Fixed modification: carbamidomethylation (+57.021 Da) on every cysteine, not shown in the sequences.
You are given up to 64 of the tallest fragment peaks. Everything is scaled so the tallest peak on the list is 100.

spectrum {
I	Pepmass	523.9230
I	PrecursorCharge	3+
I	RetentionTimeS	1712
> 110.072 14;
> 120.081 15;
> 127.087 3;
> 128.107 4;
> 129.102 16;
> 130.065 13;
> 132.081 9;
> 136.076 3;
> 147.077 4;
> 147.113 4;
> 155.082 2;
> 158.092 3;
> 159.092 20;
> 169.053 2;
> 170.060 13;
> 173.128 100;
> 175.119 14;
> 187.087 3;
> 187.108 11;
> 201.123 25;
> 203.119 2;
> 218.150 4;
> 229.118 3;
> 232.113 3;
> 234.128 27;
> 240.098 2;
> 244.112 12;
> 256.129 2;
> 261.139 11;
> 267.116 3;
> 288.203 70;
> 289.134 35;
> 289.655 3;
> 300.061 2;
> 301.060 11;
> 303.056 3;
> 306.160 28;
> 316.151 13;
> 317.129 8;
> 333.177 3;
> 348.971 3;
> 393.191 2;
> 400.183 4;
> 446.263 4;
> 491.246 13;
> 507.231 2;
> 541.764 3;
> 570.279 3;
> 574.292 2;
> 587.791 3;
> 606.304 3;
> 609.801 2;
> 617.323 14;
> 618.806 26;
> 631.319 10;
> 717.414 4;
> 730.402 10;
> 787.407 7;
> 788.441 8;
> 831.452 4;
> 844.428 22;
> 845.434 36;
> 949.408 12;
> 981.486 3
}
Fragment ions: y1 +R 175.119, y2 +I 288.203, y6 574.292, y7 +G 631.319, y9 +GV 787.407, y10 +G 844.428, y11 +H 981.486, y11++ 491.246, y12++ +T 541.764, y13++ +G 570.279, y14++ +P 618.806, y1-NH3 158.092, y14-H2O++ 609.801, a2 306.160, int. PGT 256.129, int. PGTH 393.191, int. PGTHGG 507.231, H immonium 110.072, F immonium 120.081, W immonium 159.092
Match: WFPGTHGGVGGGGDIR [0.99]
Chemical formula: C70H100N22O20
Calculated monoisotopic mass: 1568.7484 Da
Intensity explained: 36%
Backbone bonds with an ion: 10 of 15
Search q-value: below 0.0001
Measured neutral mass: 1568.747 Da

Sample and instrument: The biological material was derived from Caulobacter vibrioides. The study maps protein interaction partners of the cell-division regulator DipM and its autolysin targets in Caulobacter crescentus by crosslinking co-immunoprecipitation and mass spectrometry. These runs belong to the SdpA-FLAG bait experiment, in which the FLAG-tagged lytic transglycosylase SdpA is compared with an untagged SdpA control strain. Recorded for this sample: strain: NA1000 derivative; material: cells; extract: anti-FLAG co-immunoprecipitation after formaldehyde crosslinking. The protease used was trypsin. Which instrument and fragmentation? Q Exactive Plus and HCD.